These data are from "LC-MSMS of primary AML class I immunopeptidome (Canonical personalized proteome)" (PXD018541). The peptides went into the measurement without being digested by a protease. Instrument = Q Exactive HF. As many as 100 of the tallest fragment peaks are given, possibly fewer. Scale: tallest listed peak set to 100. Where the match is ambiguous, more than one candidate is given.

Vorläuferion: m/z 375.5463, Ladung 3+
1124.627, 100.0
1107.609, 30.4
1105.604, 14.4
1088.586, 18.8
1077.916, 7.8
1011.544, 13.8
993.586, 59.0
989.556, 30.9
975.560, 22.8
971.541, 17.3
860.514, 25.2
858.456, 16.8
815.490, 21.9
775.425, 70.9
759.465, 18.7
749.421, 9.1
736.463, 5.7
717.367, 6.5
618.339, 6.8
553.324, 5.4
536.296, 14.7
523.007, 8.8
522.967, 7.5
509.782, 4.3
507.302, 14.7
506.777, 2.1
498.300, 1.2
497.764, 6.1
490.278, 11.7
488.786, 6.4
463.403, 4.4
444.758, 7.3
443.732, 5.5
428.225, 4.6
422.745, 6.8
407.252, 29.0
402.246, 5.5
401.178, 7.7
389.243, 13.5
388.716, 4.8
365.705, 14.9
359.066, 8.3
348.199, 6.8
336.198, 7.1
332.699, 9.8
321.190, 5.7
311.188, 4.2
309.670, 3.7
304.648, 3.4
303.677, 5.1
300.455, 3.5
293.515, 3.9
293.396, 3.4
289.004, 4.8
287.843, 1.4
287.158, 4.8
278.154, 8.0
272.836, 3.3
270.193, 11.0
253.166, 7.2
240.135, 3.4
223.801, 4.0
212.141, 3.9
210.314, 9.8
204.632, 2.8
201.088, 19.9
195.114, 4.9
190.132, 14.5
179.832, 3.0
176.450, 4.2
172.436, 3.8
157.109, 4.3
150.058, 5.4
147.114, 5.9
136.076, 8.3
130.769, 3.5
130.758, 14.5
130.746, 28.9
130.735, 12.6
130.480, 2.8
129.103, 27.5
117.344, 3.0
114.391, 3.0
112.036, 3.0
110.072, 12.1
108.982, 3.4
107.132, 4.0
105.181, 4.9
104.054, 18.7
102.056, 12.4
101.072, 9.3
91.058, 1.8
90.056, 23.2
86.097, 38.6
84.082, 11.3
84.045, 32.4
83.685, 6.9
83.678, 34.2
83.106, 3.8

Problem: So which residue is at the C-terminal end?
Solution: Methionine, M.

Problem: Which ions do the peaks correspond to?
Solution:
ion	m/z
immonium Q-NH3	84.045
immonium K-NH3	84.082
immonium L/I	86.097
immonium Q	101.072
immonium M	104.054
immonium Y	136.076
y1	150.058
y3-NH3^2	195.114
b2-NH3	253.166
b2	270.193
y2	278.154
b5^2	309.670
y7^2	428.225
b4	490.278
y8-NH3^2	497.764
y4	507.302
b5	618.339
y8	1011.544
precursor	1124.627

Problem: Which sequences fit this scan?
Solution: IRYGQTKKM
Est. probability: 99%